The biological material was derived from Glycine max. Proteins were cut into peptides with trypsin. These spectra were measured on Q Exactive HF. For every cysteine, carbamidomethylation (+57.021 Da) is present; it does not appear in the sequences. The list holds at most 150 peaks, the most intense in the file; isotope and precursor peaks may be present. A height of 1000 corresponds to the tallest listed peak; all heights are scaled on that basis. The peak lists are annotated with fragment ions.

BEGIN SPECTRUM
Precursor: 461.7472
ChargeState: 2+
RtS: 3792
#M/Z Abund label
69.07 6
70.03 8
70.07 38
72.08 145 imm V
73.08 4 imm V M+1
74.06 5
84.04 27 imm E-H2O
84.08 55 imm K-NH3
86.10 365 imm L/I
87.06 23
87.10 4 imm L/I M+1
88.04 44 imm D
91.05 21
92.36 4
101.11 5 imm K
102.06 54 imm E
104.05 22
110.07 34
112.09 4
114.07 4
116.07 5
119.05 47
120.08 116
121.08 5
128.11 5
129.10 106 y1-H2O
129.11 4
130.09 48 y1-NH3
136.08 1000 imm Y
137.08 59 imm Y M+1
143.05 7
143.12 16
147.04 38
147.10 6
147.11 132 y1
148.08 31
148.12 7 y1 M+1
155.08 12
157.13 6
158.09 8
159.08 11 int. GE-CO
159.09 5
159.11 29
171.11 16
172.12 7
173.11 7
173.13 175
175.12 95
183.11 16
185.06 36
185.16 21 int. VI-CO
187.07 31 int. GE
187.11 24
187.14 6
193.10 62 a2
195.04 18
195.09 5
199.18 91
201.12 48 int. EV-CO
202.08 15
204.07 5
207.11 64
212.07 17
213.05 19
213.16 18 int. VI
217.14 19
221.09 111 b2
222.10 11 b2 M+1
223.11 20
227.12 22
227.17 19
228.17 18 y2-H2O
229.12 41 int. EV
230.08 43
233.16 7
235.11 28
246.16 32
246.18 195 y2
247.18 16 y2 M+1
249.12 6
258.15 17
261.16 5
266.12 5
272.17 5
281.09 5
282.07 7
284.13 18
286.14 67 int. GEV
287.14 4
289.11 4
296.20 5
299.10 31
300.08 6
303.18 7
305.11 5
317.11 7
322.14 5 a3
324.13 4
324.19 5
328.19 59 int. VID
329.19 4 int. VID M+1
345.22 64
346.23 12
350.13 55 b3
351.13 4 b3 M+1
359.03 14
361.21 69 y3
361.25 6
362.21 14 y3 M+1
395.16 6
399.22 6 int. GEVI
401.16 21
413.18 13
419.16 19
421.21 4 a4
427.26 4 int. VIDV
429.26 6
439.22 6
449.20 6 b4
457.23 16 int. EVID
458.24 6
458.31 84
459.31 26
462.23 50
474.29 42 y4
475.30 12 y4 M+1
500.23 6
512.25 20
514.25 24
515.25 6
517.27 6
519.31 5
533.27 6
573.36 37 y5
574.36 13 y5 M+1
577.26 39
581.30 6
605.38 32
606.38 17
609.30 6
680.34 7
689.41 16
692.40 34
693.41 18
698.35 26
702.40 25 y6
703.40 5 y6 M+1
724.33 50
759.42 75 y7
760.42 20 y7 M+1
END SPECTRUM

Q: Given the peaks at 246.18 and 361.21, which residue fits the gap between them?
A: The spacing of 115.03 matches aspartate (D), whose residue mass is 115.03.

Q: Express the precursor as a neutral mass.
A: Take the m/z, subtract 1.00728, multiply what remains by 2, and you get 921.480 Da.

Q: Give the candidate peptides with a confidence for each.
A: YGEVIDVK
Probability correct: 99%
Probable co-eluting peptide: DNSFIVAR (2+, m/z 461.24): 175.12 y1, 230.08 b2, 246.16 y2, 317.11 b3, 345.22 y3, 458.31 y4, 577.26 b5, 605.38 y5, 692.40 y6